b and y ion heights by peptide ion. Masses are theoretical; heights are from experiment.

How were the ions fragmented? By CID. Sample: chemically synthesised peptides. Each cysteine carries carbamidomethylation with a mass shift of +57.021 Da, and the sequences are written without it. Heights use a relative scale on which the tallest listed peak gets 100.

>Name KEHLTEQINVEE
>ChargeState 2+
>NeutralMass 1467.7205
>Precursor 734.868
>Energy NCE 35
m/z|RA %|assignment
661.341|100|b11(2+)
596.820|85|b10(2+)
1192.632|44|b10
979.521|39|b8
547.285|23|b9(2+)
1093.564|19|b9
866.437|13|b7
508.288|13|b4
490.214|11|y4
490.264|11|b8(2+)
609.336|10|b5
961.447|8|y8
277.103|8|y2
603.298|7|y5
1211.590|5|y10
670.820|4|y11(2+)
395.204|4|b3
860.400|4|y7
376.171|3|y3
1074.531|3|y9
258.145|2|b2
1321.675|2|b11
1340.633|1|y11
738.378|1|b6
433.722|1|b7(2+)
606.299|1|y10(2+)
END

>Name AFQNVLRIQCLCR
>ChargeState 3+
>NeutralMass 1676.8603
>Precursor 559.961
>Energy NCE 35
m/z|RA %|assignment
730.385|100|y11(2+)
666.355|89|y10(2+)
503.258|69|y7(2+)
608.264|35|y4
535.809|32|b9(2+)
609.334|29|y9(2+)
415.238|24|b7(2+)
673.367|20|b6
849.407|19|y6
219.113|17|b2
175.119|16|y1
471.780|15|b8(2+)
736.323|15|y5
448.234|14|y3
672.366|13|b11(2+)
347.171|12|b3
615.824|12|b10(2+)
461.214|11|b4
425.207|11|y6(2+)
335.150|9|y2
829.468|9|b7
304.636|7|y4(2+)
752.382|6|b12(2+)
1005.508|1|y7
1070.611|1|b9
942.552|1|b8
168.078|1|y2(2+)
END

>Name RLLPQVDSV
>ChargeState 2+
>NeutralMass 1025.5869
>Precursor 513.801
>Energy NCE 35
m/z|RA %|assignment
383.277|100|b3
455.261|82|b8(2+)
644.325|69|y6
707.456|41|b6
822.483|28|b7
608.388|23|b5
320.145|16|y3
909.515|16|b8
205.118|13|y2
419.214|7|y4
411.745|5|b7(2+)
354.232|4|b6(2+)
757.409|3|y7
270.192|3|b2
480.329|1|b4
304.698|1|b5(2+)
547.272|1|y5
240.668|1|b4(2+)
870.493|1|y8
END

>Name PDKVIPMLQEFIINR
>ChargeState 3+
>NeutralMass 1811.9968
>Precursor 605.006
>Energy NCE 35
m/z|RA %|assignment
630.842|100|y10(2+)
553.334|66|b5
662.398|44|y5
576.310|42|b10(2+)
791.441|40|y6
402.246|36|y3
515.330|28|y4
706.386|22|b12(2+)
511.789|18|b9(2+)
919.500|16|y7
650.387|16|b6
447.760|15|b8(2+)
649.844|13|b11(2+)
894.512|13|b8
762.928|13|b13(2+)
781.428|13|b7
516.795|12|y8(2+)
289.162|11|y2
341.182|9|b3
391.217|7|b7(2+)
460.253|7|y7(2+)
582.316|6|y9(2+)
687.384|6|y11(2+)
440.250|5|b4
1022.570|4|b9
800.966|3|y13(2+)
1032.584|3|y8
819.950|2|b14(2+)
1151.613|2|b10
331.703|2|y5(2+)
858.479|2|y14(2+)
213.087|2|b2
396.224|1|y6(2+)
736.918|1|y12(2+)
258.169|1|y4(2+)
1298.681|1|b11
175.119|1|y1
1163.624|1|y9
325.697|1|b6(2+)
277.171|1|b5(2+)
1260.677|1|y10
1411.765|1|b12
1472.829|1|y12
171.095|1|b3(2+)
END

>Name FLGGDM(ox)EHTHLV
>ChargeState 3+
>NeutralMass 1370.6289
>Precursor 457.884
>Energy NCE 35
m/z|RA %|assignment
556.245|100|y10(2+)
261.160|9|b2
612.788|7|y11(2+)
627.782|1|b11(2+)
527.735|1|y9(2+)
571.240|1|b10(2+)
441.711|1|y7(2+)
231.170|1|y2
318.181|1|b3
499.224|1|y8(2+)
469.277|1|y4
606.336|1|y5
490.230|1|b5
452.187|1|b8(2+)
235.142|1|y4(2+)
368.193|1|y6(2+)
368.229|1|y3
882.414|1|y7
303.672|1|y5(2+)
375.203|1|b4
735.378|1|y6
502.711|1|b9(2+)
766.308|1|b7
1054.462|1|y9
1141.473|1|b10
END

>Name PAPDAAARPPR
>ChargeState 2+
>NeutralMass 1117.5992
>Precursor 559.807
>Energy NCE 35
m/z|RA %|assignment
369.722|100|y7(2+)
475.762|91|y9(2+)
750.389|24|b8
511.281|14|y10(2+)
738.437|11|y7
667.400|5|y6
950.517|5|y9
175.119|5|y1
381.177|4|b4
596.363|4|y5
523.251|4|b6
525.326|4|y4
944.495|3|b10
594.288|3|b7
169.097|2|b2
424.225|2|b9(2+)
427.236|2|y8(2+)
452.214|2|b5
334.204|1|y6(2+)
853.464|1|y8
472.751|1|b10(2+)
272.172|1|y2
1021.554|1|y10
847.442|1|b9
266.150|1|b3
END

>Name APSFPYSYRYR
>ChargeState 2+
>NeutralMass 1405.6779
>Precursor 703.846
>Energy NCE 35
m/z|RA %|assignment
619.801|100|y9(2+)
1004.495|96|y7
502.751|95|y7(2+)
576.285|92|y8(2+)
668.328|89|y10(2+)
494.283|33|y3
1232.573|26|b10
1069.510|21|b9
403.198|16|b4
338.182|16|y2
744.379|14|y5
907.442|13|y6
663.314|13|b6
1238.595|12|y9
1151.563|11|y8
256.129|10|b3
657.347|10|y4
616.790|4|b10(2+)
454.225|3|y6(2+)
500.250|2|b5
913.409|1|b8
372.693|1|y5(2+)
750.346|1|b7
1335.648|1|y10
END

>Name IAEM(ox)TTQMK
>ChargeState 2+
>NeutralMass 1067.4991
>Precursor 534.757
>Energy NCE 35
m/z|RA %|assignment
884.385|100|y7
507.260|91|y4
442.696|71|y7(2+)
478.215|46|y8(2+)
755.343|41|y6
955.422|39|y8
608.307|36|y5
278.153|24|y2
185.128|23|b2
406.212|16|y3
791.360|16|b7
461.206|16|b4
922.401|15|b8
314.171|10|b3
562.254|6|b5
663.302|5|b6
378.175|2|y6(2+)
304.657|1|y5(2+)
254.133|1|y4(2+)
END

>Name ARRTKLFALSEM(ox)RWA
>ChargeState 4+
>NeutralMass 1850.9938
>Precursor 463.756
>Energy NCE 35
m/z|RA %|assignment
454.718|100|y7(2+)
529.335|37|b9(2+)
425.251|35|b11(3+)
437.275|30|b7(2+)
588.323|27|b14(3+)
579.271|25|y4
353.226|17|b9(3+)
398.176|14|y6(2+)
432.235|11|y3
572.851|11|b10(2+)
563.771|9|y9(2+)
637.372|7|b11(2+)
382.237|7|b10(3+)
708.313|6|y5
354.660|6|y5(2+)
795.345|4|y6
594.326|4|y14(3+)
290.139|4|y4(2+)
474.262|4|b12(3+)
526.296|3|b13(3+)
472.793|3|b8(2+)
613.389|2|b5
620.313|1|y10(2+)
315.531|1|b8(3+)
276.134|1|y2
542.292|1|y13(3+)
490.237|1|y8(2+)
490.259|1|y12(3+)
307.198|1|b5(2+)
384.247|1|b3
363.740|1|b6(2+)
242.829|1|b6(3+)
243.151|1|b4(2+)
684.361|1|y11(2+)
192.627|1|b3(2+)
726.473|1|b6
205.135|1|b5(3+)
485.294|1|b4
228.146|1|b2
944.579|1|b8
291.852|1|b7(3+)
908.429|1|y7
788.941|1|b13(2+)
1057.663|1|b9
1273.738|1|b11
END

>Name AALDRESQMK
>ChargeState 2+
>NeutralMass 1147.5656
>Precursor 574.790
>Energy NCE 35
m/z|RA %|assignment
871.427|100|b8
1002.467|96|b9
503.753|45|y8(2+)
656.336|43|b6
389.697|40|y6(2+)
493.244|35|y4
778.388|31|y6
539.271|25|y9(2+)
278.153|23|y2
743.368|21|b7
893.415|17|y7
527.294|13|b5
1006.499|12|y8
371.193|12|b4
622.286|9|y5
501.737|9|b9(2+)
447.211|8|y7(2+)
436.217|5|b8(2+)
256.166|3|b3
406.212|3|y3
372.188|2|b7(2+)
1077.536|1|y9
264.150|1|b5(2+)
END

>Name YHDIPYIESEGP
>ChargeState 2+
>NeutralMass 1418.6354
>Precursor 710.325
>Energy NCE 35
m/z|RA %|assignment
891.409|100|y8
902.441|83|b7
1247.558|73|b10
529.241|69|b4
1031.483|59|b8
652.793|52|b11(2+)
1304.579|49|b11
518.209|37|y5
789.357|21|b6
631.293|16|y6
1118.515|14|b9
389.167|13|y4
416.156|13|b3
624.283|7|b10(2+)
1119.520|5|y10
626.293|5|b5
516.245|4|b8(2+)
302.135|4|y3
559.761|4|b9(2+)
794.357|4|y7
301.130|4|b2
1004.494|2|y9
395.182|1|b6(2+)
1256.579|1|y11
END